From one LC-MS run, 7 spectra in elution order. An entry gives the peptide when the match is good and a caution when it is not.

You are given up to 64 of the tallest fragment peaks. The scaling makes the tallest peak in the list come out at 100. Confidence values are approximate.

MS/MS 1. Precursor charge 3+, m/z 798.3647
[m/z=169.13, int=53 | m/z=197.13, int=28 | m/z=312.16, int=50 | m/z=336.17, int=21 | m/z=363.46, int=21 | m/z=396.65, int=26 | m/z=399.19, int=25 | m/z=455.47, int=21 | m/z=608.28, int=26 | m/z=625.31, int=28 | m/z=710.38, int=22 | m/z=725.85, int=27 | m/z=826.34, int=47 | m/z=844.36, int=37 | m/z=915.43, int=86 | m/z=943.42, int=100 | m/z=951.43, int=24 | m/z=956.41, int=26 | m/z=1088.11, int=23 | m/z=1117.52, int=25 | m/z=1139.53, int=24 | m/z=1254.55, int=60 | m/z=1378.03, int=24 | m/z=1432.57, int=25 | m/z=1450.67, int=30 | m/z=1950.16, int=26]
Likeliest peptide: NRDQNESVPVDSTSQQSTSADK - 60%
Neutral mass: 2392.072 Da
Identified fragments:
- y6, 608.28
- y9, 951.43
- y12, 1254.55
- y14, 1450.67
- b7, 844.36
- b8, 943.42
- b10, 1139.53
- b7-H2O, 826.34
- a8, 915.43
- int PVDS, 399.19

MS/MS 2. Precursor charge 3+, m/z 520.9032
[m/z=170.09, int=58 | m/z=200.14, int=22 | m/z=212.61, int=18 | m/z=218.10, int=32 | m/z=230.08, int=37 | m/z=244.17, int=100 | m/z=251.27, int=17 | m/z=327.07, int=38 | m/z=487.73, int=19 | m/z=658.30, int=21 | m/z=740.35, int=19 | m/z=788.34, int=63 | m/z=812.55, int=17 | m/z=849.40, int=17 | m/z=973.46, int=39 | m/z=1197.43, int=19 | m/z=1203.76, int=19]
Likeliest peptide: NMDNIGKGDNEEPK - 90%
Bonds covered: 4 of 13
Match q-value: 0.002
Neutral mass: 1559.688 Da
Identified fragments:
- y2, 244.17
- y7, 788.34
- y9, 973.46
- y12^2, 658.30
- a2, 218.10
- int DN, 230.08

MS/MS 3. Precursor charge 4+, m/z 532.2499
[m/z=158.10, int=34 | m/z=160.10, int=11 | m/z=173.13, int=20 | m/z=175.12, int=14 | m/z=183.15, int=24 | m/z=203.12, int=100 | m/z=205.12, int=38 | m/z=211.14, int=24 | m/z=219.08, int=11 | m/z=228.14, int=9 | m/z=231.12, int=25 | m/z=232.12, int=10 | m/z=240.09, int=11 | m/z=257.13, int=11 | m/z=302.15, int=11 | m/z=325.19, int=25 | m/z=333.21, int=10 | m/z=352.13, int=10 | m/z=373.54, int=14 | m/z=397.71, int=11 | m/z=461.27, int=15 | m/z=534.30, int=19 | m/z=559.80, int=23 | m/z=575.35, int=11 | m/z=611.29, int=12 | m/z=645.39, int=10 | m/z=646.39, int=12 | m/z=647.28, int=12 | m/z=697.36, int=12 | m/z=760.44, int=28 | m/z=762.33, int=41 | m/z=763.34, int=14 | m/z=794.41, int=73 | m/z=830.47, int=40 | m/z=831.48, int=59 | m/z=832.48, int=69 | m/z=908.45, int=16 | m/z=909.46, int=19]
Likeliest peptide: KDTSTNDMDPLNPYGSSKR - 90%
Bonds covered: 7 of 18
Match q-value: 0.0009
Neutral mass: 2124.970 Da
Identified fragments:
- y1, 175.12
- y5, 534.30
- y6, 697.36
- y7, 794.41
- y7^2, 397.71
- y8, 908.45
- y10^2, 559.80
- y10^3, 373.54
- b7, 762.33
- int PLN, 325.19
Apparently also in the isolation window: MVANAIQSVK/2 at m/z 530.79, with b2 231.12, b3 302.15, y3 333.21, y4 461.27, y6 645.39, y8 830.47

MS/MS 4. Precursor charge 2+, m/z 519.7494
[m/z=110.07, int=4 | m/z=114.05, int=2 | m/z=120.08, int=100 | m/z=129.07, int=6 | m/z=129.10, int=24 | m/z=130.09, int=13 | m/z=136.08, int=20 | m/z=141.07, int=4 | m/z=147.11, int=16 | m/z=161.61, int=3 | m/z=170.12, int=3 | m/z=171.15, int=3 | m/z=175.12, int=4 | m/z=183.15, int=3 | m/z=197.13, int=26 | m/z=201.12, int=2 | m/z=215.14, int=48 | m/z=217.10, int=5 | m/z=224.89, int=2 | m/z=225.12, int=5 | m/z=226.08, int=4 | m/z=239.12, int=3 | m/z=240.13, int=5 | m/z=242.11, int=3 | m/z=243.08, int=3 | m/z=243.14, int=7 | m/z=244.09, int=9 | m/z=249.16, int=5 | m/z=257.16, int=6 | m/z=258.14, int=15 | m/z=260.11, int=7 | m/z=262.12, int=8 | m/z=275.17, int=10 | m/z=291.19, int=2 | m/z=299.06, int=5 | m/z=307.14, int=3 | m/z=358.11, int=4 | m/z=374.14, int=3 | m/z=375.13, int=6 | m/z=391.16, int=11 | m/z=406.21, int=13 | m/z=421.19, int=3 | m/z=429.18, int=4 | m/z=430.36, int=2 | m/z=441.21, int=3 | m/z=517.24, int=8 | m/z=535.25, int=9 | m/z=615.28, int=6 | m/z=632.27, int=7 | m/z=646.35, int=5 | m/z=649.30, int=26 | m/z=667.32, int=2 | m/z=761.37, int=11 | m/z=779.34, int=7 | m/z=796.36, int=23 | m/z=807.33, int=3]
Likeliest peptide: ELFNEMQK - 99%
Bonds covered: 6 of 7
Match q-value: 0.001
Neutral mass: 1037.484 Da
Identified fragments:
- y1, 147.11
- y2, 275.17
- y3, 406.21
- y4, 535.25
- y5, 649.30
- y6, 796.36
- b2, 243.14
- y1-H2O, 129.10
- y1-NH3, 130.09
- y2-H2O, 257.16
- y2-NH3, 258.14
- y4-H2O, 517.24
- y5-NH3, 632.27
- y6-NH3, 779.34
- b2-H2O, 225.12
- b5-H2O, 615.28
- a2, 215.14
- int NE-H2O, 226.08
- int NE, 244.09
- int MQ, 260.11
- int FN, 262.12
- int NEM, 375.13
- int FNE, 391.16
- imm F, 120.08

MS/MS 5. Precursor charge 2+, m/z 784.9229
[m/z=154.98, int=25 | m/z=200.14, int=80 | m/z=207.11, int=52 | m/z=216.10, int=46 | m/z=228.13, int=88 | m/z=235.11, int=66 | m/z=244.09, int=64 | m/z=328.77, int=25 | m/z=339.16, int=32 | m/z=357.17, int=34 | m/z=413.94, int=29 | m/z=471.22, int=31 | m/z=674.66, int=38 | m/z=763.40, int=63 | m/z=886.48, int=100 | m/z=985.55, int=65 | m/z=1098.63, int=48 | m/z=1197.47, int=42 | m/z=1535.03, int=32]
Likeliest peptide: NLNELVGNNQNVIK - 90%
Bonds covered: 4 of 13
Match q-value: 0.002
Neutral mass: 1567.831 Da
Identified fragments:
- y8, 886.48
- y9, 985.55
- y10, 1098.63
- b2, 228.13
- b4, 471.22
- a2, 200.14
- int NE-CO, 216.10
- int NE, 244.09

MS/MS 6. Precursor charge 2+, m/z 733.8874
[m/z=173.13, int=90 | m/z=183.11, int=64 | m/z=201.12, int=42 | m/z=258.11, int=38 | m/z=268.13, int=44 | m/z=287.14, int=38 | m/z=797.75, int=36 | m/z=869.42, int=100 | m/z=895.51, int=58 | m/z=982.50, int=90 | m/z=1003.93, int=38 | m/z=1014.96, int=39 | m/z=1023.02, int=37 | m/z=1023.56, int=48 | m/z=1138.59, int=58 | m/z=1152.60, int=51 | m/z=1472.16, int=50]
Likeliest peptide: VTQGVINGMYSGIK - 90%
Bonds covered: 4 of 13
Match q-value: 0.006
Neutral mass: 1465.760 Da
Identified fragments:
- y8, 869.42
- y9, 982.50
- y11, 1138.59
- b2, 201.12
- b2-H2O, 183.11
- a2, 173.13
- int TQG, 287.14

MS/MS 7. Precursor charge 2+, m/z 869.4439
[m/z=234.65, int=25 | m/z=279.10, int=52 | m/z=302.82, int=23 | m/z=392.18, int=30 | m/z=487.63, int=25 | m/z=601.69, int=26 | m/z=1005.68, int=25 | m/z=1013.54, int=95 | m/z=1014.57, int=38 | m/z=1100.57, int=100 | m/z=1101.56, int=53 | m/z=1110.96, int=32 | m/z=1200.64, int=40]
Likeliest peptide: YDIFVSPNIGTIEGGR - 90%
Bonds covered: 4 of 15
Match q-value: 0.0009
Neutral mass: 1736.873 Da
Identified fragments:
- y10, 1013.54
- y11, 1100.57
- b2, 279.10
- b3, 392.18

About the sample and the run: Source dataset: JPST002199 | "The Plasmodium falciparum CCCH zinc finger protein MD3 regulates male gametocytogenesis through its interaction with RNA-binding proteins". BioID proximity labelling in gametocytes, streptavidin enrichment of biotinylated proteins, then LC-MS/MS proteomics. The protease used was trypsin. The spectra were recorded with HCD fragmentation.